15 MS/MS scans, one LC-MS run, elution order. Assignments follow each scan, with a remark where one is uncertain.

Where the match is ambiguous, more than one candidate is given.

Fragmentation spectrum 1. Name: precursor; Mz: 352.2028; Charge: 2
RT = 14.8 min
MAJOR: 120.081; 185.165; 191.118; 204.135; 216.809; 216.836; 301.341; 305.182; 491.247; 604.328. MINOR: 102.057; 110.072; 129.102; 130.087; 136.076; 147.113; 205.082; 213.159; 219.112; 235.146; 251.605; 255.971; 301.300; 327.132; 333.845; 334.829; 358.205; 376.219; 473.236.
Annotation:
147.11  y1
204.14  y2
305.18  y3
376.22  y4
491.25  y5
604.33  y6
213.16  b2
129.10  y1-H2O
130.09  y1-NH3
358.21  y4-H2O
473.24  y5-H2O
185.17  a2
First choice: VIDATGK [95%]
Precursor mass error: -0.2 ppm | Bonds covered: 6 of 6 | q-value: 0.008 | Neutral mass: 702.391 Da

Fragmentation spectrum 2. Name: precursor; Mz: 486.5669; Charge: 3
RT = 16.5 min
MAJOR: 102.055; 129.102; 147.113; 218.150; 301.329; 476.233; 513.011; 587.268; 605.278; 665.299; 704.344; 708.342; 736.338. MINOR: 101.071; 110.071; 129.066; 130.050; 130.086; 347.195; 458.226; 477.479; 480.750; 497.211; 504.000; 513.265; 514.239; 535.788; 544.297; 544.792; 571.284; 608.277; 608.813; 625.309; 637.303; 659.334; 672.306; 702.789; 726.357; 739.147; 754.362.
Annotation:
147.11  y1
218.15  y2
347.20  y3
476.23  y4
605.28  y5
704.34  y6
754.36  b8
129.10  y1-H2O
130.09  y1-NH3
458.23  y4-H2O
587.27  y5-H2O
608.28  b6-H2O
665.30  b7-H2O
736.34  b8-H2O
102.06  a1
726.36  a8
101.07  internal-GA-CO
129.07  internal-GA
First choice: EPREGGGAVEEEAK [90%]
Precursor mass error: -0.4 ppm | Bonds covered: 6 of 13 | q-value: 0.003 | Neutral mass: 1456.679 Da

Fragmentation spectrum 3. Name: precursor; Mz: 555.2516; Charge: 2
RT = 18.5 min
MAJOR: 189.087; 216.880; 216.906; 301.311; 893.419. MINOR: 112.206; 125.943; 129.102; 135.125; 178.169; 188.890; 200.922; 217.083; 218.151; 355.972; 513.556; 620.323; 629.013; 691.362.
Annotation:
218.15  y2
620.32  y6
691.36  y7
893.42  y9
217.08  b2
129.10  y1-H2O
189.09  a2
First choice: SESDASSLDAK [90%]
Precursor mass error: +0.2 ppm | Bonds covered: 4 of 10 | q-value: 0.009 | Neutral mass: 1108.489 Da

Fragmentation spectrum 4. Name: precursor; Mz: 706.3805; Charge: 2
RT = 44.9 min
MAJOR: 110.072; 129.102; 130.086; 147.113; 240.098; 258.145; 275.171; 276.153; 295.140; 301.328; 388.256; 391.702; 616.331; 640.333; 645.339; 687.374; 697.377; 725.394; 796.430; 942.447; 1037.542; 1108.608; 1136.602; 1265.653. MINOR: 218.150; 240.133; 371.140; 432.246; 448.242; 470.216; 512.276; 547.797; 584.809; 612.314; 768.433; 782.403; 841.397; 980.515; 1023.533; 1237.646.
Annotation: -
First choice: no peptide assigned
Neutral mass: 1410.746 Da

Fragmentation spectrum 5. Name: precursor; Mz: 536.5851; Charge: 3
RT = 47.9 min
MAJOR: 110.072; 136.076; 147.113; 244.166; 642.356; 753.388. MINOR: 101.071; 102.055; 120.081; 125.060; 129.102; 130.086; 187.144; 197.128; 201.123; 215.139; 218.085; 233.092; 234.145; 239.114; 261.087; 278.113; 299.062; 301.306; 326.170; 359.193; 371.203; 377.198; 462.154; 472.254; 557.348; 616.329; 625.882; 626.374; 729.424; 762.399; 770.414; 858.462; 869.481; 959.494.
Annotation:
147.11  y1
244.17  y5++
278.11  b2
129.10  y1-H2O
130.09  y1-NH3
201.12  y2-NH3
261.09  b2-NH3
110.07  immonium H
120.08  immonium F
136.08  immonium Y
First choice: YNTPHDMFDVVAAK [40%]
Neutral mass: 1606.733 Da

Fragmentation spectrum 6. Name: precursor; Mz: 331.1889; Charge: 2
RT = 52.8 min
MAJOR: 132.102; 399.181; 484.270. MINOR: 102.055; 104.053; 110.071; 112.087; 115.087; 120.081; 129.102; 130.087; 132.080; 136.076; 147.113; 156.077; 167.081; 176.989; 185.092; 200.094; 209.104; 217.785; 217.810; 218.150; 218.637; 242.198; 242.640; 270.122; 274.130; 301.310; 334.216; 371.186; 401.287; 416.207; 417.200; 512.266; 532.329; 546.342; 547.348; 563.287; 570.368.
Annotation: -
First choice: not identified
Neutral mass: 660.363 Da

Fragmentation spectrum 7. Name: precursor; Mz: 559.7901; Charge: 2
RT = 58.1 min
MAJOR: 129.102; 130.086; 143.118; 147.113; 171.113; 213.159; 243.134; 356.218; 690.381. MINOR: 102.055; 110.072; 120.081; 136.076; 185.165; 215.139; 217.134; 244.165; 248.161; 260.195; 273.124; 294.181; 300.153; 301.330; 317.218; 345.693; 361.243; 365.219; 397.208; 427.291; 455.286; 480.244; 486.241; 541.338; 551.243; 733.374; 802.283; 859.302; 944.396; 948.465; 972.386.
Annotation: -
First choice: none found
Neutral mass: 1117.566 Da

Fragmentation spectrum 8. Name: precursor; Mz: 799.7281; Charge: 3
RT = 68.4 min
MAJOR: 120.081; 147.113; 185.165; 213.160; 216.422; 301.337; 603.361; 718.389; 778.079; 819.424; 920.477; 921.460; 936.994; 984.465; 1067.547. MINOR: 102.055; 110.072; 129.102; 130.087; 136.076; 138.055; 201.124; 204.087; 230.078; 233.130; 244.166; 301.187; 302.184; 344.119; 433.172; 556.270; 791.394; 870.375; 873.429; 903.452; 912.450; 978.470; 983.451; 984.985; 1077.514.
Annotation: -
First choice: none found
Neutral mass: 2396.162 Da

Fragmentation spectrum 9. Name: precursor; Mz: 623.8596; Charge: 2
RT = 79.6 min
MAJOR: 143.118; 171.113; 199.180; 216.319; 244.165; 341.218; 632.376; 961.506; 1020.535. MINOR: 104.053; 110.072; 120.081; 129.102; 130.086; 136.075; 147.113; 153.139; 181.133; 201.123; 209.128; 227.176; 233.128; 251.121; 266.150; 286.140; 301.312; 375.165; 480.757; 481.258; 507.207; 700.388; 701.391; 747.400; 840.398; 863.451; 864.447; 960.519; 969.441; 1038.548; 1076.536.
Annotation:
147.11  y1
632.38  y5
747.40  y6
1020.54  y9
227.18  b2
129.10  y1-H2O
130.09  y1-NH3
199.18  a2
120.08  immonium F
First choice: LISSVDPQFLK [65%]
Neutral mass: 1245.705 Da

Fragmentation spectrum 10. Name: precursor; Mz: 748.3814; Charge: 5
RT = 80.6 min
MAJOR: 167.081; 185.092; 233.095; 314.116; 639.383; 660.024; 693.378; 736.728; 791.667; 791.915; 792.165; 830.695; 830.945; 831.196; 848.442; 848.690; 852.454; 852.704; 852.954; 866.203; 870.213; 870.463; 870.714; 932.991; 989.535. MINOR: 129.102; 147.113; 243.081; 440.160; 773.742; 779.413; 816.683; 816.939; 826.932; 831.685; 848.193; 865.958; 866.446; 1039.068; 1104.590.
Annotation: -
First choice: unknown
Neutral mass: 3736.871 Da

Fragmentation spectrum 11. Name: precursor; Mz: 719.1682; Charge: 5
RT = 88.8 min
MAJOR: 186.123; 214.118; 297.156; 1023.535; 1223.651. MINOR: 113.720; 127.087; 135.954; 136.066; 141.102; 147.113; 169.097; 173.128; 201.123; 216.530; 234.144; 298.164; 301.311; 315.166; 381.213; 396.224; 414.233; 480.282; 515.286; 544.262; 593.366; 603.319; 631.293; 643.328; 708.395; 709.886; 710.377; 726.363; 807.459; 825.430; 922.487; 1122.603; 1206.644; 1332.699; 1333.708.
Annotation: -
First choice: none found
Neutral mass: 3590.805 Da
Some peaks fit a peptide that may have been co-isolated: NVTVTDVDIVFSK (2+, m/z 718.89): y1 147.11, b2 214.12, y2 234.14, b3 315.17, y3 381.21, b4 414.23, y4 480.28, b5 515.29, y5 593.37, y6 708.40, y7 807.46, y8 922.49, y9 1023.54, y10 1122.60, y11 1223.65

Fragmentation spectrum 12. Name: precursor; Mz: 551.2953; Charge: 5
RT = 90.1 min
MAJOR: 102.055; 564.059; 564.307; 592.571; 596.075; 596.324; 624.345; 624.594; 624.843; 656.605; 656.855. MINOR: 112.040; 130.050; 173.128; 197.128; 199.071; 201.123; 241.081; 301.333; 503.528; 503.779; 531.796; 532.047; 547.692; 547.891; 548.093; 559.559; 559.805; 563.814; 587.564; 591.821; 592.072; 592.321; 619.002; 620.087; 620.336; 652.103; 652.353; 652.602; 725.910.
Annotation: -
First choice: unassigned
Neutral mass: 2751.440 Da

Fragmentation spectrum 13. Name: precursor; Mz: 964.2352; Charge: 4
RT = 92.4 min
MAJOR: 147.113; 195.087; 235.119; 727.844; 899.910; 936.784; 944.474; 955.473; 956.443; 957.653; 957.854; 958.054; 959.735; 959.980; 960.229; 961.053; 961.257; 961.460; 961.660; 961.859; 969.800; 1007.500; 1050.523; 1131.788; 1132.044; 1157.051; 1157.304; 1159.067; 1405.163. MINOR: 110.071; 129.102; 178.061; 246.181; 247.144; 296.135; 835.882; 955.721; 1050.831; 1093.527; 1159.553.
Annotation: -
First choice: not identified
Neutral mass: 3852.912 Da

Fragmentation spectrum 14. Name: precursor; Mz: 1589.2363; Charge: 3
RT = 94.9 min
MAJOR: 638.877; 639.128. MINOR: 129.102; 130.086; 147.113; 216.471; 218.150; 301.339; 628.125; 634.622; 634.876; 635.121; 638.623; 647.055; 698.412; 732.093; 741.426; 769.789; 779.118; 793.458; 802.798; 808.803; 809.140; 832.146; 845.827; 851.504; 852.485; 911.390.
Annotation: -
First choice: not identified
Neutral mass: 4764.687 Da

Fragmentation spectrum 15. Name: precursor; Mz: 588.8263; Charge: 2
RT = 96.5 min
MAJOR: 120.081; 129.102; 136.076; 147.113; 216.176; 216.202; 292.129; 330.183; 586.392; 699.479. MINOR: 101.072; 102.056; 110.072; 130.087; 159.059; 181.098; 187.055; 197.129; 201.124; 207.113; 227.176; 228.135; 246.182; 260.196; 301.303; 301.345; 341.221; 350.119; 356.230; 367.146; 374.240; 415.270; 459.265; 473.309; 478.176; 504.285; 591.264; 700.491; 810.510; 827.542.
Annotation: -
First choice: no reliable match
Neutral mass: 1175.638 Da

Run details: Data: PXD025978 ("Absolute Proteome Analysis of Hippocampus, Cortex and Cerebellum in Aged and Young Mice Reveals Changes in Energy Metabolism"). The sample was sourced from Mus musculus. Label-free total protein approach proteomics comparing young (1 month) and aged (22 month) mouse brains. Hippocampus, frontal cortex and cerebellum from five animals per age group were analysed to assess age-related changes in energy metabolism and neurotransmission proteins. Recorded for this sample: strain: C57BL/10J; extract: SDS lysate, MED FASP LysC and trypsin digest. The proteins were cleaved with trypsin. Tandem mass spectra were obtained on Q Exactive HF by means of HCD fragmentation.